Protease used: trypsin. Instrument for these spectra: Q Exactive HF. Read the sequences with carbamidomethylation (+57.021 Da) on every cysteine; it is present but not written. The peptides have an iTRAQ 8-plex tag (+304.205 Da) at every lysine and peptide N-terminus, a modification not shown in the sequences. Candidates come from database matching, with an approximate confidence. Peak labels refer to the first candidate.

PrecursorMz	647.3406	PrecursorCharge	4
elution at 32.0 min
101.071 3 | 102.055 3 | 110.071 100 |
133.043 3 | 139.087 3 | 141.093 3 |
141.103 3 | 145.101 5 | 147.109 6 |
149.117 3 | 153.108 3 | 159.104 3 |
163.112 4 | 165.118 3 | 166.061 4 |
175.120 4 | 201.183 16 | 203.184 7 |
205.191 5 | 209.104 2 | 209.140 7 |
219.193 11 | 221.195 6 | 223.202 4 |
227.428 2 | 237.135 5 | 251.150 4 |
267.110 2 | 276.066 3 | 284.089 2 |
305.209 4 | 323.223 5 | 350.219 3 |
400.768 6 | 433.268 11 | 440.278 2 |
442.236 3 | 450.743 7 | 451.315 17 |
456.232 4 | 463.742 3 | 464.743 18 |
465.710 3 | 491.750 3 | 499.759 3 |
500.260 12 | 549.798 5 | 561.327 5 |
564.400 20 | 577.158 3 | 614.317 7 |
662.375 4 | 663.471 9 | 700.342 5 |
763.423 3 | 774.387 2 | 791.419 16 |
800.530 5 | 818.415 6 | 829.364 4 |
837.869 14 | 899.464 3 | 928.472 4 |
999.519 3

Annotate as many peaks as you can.
ion	m/z
y1+	451.315
y2+	564.400
y3+	663.471
y4+	800.530
y4++	400.768
y5+++	305.209
b1+	433.268
b2+	561.327
b3+	662.375
int HA	209.104
int HV-CO	209.140
int HV	237.135
int IH	251.150
int DC	276.066
int IHV	350.219
immonium Q	101.071
immonium E	102.055
immonium H	110.071
immonium C(cam)	133.043

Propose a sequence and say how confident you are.
1. QQTQHAVEGDCDIHVLK (confidence 99%)